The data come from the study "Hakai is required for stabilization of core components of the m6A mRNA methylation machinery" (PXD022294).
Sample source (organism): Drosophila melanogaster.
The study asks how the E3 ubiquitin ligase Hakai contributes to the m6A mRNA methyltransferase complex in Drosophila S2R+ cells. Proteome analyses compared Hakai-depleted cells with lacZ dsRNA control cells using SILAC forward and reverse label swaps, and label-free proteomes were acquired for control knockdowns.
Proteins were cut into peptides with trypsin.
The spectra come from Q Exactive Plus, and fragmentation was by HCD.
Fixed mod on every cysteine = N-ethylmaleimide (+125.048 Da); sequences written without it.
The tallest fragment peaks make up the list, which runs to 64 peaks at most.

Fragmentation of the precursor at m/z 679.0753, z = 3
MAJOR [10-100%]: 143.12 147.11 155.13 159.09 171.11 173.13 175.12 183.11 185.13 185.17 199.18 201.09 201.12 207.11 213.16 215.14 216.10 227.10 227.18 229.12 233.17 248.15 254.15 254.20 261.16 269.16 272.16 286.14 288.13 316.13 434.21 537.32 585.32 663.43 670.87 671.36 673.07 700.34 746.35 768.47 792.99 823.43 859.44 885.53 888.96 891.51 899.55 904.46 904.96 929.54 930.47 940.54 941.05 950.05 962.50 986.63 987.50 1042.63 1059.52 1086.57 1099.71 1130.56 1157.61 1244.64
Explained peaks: 155.13 y1, 254.20 y2, 986.63 y8, 1099.71 y9, 792.99 y13++, 885.53 y15++, 950.05 y16++, 823.43 b7, 891.51 b15++, 941.05 b16++, 248.15 b2-H2O, 434.21 b4-NH3, 673.07 prec-H2O+++, 159.09 immonium W
Top candidate: K[+8.0142]EANPFQILGLR[+10.0083]PWLVK[+8.0142] (99%)
Modified residues: a heavy SILAC label on K1, a heavy SILAC label on R12 and a heavy SILAC label on K17 | Elemental formula: C78[13C]18H153N17[15N]8O22 | Monoisotopic mass: 2034.1989 Da | Precursor mass error: +2.6 ppm | Matched intensity: 21% | Bond coverage: 8 of 16 | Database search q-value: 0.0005 | From protein: Probable ATP-dependent RNA helicase Dbp45A (Dbp45A, Q07886) | Organism: Drosophila melanogaster | Residues the ladder does not order: A3-N4, P5-Q7, G10-L15